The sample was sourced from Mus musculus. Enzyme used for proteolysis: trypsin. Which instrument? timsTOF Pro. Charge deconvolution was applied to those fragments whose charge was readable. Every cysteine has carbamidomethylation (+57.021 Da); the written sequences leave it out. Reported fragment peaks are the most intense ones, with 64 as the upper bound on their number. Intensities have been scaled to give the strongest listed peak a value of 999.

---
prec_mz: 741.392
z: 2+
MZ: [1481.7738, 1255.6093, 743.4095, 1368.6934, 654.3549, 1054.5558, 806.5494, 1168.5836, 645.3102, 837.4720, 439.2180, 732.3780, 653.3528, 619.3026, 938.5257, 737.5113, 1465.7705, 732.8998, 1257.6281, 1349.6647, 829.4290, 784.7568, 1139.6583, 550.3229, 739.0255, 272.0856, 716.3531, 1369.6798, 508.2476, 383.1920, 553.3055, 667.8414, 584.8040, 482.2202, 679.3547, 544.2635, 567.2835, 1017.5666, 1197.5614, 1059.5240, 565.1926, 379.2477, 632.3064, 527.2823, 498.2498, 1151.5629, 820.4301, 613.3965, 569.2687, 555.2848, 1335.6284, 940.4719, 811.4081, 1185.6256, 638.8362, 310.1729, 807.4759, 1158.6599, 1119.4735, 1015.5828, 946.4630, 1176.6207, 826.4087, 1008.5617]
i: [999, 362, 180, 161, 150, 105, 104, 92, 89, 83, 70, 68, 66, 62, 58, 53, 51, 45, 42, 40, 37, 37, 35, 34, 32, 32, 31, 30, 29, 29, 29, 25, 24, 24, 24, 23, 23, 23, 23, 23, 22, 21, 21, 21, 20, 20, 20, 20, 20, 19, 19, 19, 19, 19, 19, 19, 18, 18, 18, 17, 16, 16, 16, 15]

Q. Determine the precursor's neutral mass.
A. Applying (m/z − 1.00728) × 2 yields 1480.769 Da.

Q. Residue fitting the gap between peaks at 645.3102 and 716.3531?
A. Subtraction gives 71.0429, which matches the residue mass of alanine (A) (71.0371).

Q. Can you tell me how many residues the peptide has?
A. The peptide has 12 residues.

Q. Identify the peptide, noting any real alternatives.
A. ILSDDTALK(hib)EYK
Conf.: 0.90

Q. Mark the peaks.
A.
ion	m/z
y2	310.1729
y3	439.2180
y8^2	527.2823
b5	544.2635
y10-18^2	619.3026
b6	645.3102
y4	653.3528
b7	716.3531
prec-18^2	732.3780
b8-18	811.4081
y6-17	820.4301
b8	829.4290
y6	837.4720
y7	938.5257
y9-17	1151.5629
y9	1168.5836
y10	1255.6093
y11	1368.6934
prec	1481.7738

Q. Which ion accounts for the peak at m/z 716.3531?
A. At m/z 716.3531: b7, corresponding to the first 7 residues (ILSDDTA), charge 1+.